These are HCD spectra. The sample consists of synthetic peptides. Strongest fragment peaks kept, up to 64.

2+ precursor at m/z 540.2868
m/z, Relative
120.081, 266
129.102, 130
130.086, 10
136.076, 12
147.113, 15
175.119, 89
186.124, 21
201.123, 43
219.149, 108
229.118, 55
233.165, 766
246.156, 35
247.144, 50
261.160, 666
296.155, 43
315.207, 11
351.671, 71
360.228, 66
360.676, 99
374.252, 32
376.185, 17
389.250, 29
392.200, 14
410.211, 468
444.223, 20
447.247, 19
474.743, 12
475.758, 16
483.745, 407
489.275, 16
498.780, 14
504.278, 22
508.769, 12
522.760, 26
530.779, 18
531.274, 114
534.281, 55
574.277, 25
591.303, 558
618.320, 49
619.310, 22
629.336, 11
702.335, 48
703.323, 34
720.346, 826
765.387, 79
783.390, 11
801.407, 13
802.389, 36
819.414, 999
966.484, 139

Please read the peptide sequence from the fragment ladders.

With m/z 540.2868 and charge 2+, the precursor has a neutral mass of 1078.559 Da.

With water plus a proton (19.018) as the starting point, the y ladder from the C-terminus reads:
y1 175.119: +156.101 = R
y2 246.156: +71.037 = A
y3 374.252: +128.096 = K
y4 534.281: +160.029 = C(+57.02)
y5 591.303: +57.022 = G
y6 720.346: +129.043 = E
y7 819.414: +99.068 = V
y8 966.484: +147.070 = F
The gap from the last y ion to the whole peptide (MH+) is 113.08, which corresponds to L/I

Here is the b series, read from the N-terminus and starting from a proton (1.007):
b2 261.160: +260.153 = possibly F + L/I (order not shown)
b3 360.228: +99.068 = V
b4 489.275: +129.047 = E

We match the spectrum to LFVEGC(cam)KAR, calculated mass 1078.559 Da. Note that the steps do not separate L from I.

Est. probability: 0.99
Assigned peaks: 120.081 (imm. F) | 175.119 (y1) | 201.123 (internal-VE-CO) | 219.149 (internal-FV-CO) | 229.118 (internal-VE) | 233.165 (a2) | 246.156 (y2) | 247.144 (internal-FV) | 261.160 (b2) | 296.155 (y5++) | 351.671 (y6-H2O++) | 360.228 (b3) | 360.676 (y6++) | 374.252 (y3) | 376.185 (internal-FVE) | 410.211 (y7++) | 444.223 (b8-H2O++) | 474.743 (y8-H2O++) | 483.745 (y8++) | 489.275 (b4) | 534.281 (y4) | 574.277 (y5-NH3) | 591.303 (y5) | 702.335 (y6-H2O) | 703.323 (y6-NH3) | 720.346 (y6) | 801.407 (y7-H2O) | 802.389 (y7-NH3) | 819.414 (y7) | 966.484 (y8)